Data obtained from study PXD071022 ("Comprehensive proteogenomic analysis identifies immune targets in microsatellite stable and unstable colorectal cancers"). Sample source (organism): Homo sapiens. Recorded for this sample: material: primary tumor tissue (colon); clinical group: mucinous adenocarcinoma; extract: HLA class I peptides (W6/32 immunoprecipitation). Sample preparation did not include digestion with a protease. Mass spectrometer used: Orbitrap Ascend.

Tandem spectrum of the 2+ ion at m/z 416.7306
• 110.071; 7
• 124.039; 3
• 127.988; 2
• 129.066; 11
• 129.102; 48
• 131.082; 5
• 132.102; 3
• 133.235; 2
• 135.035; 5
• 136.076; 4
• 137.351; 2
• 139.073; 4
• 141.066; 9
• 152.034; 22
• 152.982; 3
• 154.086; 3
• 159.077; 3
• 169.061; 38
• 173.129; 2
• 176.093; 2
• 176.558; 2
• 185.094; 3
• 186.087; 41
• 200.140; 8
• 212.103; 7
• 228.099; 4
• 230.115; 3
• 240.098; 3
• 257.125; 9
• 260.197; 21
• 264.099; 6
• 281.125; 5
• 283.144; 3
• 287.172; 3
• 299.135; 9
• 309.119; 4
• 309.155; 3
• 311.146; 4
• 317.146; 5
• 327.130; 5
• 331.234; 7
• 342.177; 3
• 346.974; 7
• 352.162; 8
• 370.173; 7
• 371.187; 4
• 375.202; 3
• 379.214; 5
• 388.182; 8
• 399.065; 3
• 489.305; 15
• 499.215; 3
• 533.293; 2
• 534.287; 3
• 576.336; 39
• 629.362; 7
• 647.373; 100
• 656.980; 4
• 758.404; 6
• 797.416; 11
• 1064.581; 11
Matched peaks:
* 131.082 = internal AS-CO
* 132.102 = y1
* 141.066 = internal AS-H2O
* 159.077 = internal AS
* 169.061 = b2-NH3
* 186.087 = b2
* 200.140 = internal AK
* 212.103 = internal ASA-H2O
* 230.115 = internal ASA
* 240.098 = b3-NH3
* 257.125 = b3
* 260.197 = y2
* 287.172 = internal SAK
* 317.146 = internal ASAS
* 327.130 = b4-NH3
* 331.234 = y3
* 342.177 = b8-H2O 2+
* 379.214 = y8-H2O 2+
* 489.305 = y5
* 576.336 = y6
* 629.362 = y7-H2O
* 647.373 = y7
* 758.404 = y8-NH3
Proposed peptide: GQASASAKI, 0.99
Mods: none; Elemental formula: C34H61N11O13; Error: +1.9 ppm; Explained intensity: 59%; Bond coverage: 6 of 8; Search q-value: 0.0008; Taxon: Homo sapiens; Order not fixed by the main ion series: G1-Q2, A5-S6